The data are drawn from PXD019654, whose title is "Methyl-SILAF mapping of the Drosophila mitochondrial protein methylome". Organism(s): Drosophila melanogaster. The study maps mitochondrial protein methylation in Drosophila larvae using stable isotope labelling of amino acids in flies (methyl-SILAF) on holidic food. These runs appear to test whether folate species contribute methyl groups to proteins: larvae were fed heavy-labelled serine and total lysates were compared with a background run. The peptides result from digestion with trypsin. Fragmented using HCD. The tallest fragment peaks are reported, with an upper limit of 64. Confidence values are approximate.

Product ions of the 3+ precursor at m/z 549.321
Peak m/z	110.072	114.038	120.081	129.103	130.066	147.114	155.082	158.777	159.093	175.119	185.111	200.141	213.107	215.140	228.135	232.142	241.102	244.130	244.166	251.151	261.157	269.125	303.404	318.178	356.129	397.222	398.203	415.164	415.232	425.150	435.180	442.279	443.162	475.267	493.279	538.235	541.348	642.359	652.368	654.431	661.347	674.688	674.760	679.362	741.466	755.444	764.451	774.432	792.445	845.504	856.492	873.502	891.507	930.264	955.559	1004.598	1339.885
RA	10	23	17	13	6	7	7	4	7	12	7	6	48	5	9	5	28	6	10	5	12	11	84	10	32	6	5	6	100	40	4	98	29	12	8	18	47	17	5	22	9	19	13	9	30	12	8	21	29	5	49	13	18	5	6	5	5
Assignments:
y1 +K: 147.114
y2 +N: 261.157
y3 +G: 318.178
y4 +P: 415.232
y6 +NI: 642.359
y7 +I: 755.444
b4: 493.279
b5 +W: 679.362
b6 +L: 792.445
b7 +V: 891.507
b8 +I: 1004.598
y1-H2O: 129.103
y2-NH3: 244.130
y4-H2O: 397.222
y4-NH3: 398.203
b4-H2O: 475.267
b5-H2O: 661.347
b6-H2O: 774.432
b7-H2O: 873.502
a2: 215.140
a6: 764.451
internal PGN: 269.125
imm. H: 110.072
imm. W: 159.093
Call: ELLHWLVINIPGNK (confidence 99%)
Modifications: none
Matched intensity: 33%
Source protein: LP12095p (Pebp1, Q9VD01)
Residues: 75-88
Protein's organism: Drosophila melanogaster
Order not shown by the fragments: E1-H4, N9-I10